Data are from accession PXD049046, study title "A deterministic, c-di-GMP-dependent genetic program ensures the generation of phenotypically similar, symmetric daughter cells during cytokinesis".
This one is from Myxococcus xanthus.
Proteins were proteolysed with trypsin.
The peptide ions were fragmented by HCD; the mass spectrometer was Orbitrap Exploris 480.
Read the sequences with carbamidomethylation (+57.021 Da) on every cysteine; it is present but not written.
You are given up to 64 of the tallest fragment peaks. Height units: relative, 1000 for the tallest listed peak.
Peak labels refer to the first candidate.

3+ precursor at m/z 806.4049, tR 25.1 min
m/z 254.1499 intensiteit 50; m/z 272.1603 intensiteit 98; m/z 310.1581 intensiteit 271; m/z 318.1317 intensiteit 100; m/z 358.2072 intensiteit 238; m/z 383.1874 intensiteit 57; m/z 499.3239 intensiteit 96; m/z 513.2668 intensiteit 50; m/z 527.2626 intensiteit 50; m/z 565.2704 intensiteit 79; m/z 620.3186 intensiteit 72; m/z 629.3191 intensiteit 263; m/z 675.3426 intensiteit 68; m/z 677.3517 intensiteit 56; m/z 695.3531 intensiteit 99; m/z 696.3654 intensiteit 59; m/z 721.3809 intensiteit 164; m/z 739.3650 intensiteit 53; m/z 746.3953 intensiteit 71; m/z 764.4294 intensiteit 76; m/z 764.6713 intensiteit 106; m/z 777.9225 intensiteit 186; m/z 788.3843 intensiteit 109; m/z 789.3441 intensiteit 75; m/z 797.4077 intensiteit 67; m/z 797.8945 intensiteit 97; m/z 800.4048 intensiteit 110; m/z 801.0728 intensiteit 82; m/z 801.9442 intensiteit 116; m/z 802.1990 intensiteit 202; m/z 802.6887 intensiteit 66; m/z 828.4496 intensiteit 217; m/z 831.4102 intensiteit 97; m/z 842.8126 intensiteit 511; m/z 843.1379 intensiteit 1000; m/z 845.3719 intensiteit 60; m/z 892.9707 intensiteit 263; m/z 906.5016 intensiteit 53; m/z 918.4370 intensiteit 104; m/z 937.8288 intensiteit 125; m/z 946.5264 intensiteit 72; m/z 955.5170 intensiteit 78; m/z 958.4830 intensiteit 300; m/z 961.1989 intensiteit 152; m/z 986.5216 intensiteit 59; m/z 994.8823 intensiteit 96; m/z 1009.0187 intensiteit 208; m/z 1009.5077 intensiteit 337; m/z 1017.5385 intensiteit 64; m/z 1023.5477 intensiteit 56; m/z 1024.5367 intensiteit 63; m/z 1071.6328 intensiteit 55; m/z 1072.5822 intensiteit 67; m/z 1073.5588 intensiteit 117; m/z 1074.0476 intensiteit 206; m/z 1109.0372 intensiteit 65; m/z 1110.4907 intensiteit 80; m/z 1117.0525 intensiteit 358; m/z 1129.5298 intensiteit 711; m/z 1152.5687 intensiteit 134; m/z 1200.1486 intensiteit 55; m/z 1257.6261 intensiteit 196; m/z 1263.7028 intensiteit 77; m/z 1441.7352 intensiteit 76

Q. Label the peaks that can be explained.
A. 254.1499 [b3-H2O+], 272.1603 [b3+], 318.1317 [int(SET)], 383.1874 [b4-H2O+], 565.2704 [y10++], 620.3186 [y11-H2O++], 629.3191 [y11++], 677.3517 [y12-NH3++], 721.3809 [y13++], 777.9225 [y14++], 800.4048 [precursor-H2O+++], 828.4496 [y15++], 831.4102 [y7+], 845.3719 [b8-H2O+], 892.9707 [y16++], 918.4370 [y8+], 958.4830 [y17++], 1009.0187 [y18++], 1117.0525 [y20++], 1129.5298 [y10+], 1152.5687 [y21++], 1257.6261 [y11+], 1441.7352 [y13+]

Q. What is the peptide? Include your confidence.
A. LASETMETIAIKPNSPDIEAMR
Chance of being right: 0.99

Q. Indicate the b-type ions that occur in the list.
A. b3.

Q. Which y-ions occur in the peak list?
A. y7, y8, y10, y11, y13, y14, y15, y16, y17, y18, y20 and y21.

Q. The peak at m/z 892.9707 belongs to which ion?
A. Peak at m/z 892.9707, assigned y16++: the last 16 residues (ETIAIKPNSPDIEAMR), charge 2+.

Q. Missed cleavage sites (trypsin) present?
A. None.